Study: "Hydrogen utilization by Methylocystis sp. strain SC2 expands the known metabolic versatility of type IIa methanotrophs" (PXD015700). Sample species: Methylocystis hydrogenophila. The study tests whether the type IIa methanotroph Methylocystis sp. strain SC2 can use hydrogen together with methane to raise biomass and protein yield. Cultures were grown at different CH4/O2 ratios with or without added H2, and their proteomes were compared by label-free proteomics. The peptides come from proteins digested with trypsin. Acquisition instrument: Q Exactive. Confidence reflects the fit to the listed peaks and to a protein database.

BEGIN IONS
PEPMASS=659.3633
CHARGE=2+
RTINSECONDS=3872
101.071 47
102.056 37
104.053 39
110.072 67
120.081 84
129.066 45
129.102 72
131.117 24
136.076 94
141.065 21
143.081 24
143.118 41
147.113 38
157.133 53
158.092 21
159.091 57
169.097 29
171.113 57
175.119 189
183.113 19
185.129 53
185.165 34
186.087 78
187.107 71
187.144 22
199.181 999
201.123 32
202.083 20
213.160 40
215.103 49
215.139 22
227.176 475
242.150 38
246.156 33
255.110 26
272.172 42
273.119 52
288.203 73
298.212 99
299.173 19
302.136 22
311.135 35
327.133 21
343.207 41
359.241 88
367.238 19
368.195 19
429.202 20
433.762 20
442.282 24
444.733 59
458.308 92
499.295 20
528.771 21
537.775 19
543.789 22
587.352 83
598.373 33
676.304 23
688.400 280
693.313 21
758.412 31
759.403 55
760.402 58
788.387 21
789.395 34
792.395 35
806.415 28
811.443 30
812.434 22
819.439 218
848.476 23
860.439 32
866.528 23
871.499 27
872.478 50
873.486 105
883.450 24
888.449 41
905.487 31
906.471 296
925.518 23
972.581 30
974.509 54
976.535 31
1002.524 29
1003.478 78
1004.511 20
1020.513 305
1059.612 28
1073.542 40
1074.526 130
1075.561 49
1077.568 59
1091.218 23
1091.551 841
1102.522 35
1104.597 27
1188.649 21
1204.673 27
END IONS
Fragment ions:
* 175.119 = y_1 +R
* 288.203 = y_2 +I
* 359.241 = y_3 +A
* 458.308 = y_4 +V
* 587.352 = y_5 +E
* 688.400 = y_6 +T
* 819.439 = y_7 +M
* 906.471 = y_8 +S
* 1020.513 = y_9 +N
* 1091.551 = y_10 +A
* 227.176 = b_2 +LI
* 298.212 = b_3 +A
* 158.092 = y_1-NH3
* 444.733 = y_8-H2O²⁺
* 1073.542 = y_10-H2O
* 1074.526 = y_10-NH3
* 199.181 = a_2
* 143.118 = internal VA-CO
* 157.133 = internal IA-CO
* 171.113 = internal VA
* 185.129 = internal IA
* 186.087 = internal AN
* 202.083 = internal NS
* 255.110 = internal ANS-H2O
* 273.119 = internal ANS
* 299.173 = internal IAN
* 102.056 = imm. E
* 104.053 = imm. M
Putative peptide: LIANSMTEVAIR 99%
Modified residues: none | Monoisotopic mass: 1316.7122 Da | Intensity explained: 65% | Cleavages seen: 10 of 11 | Residues the ladder does not order: none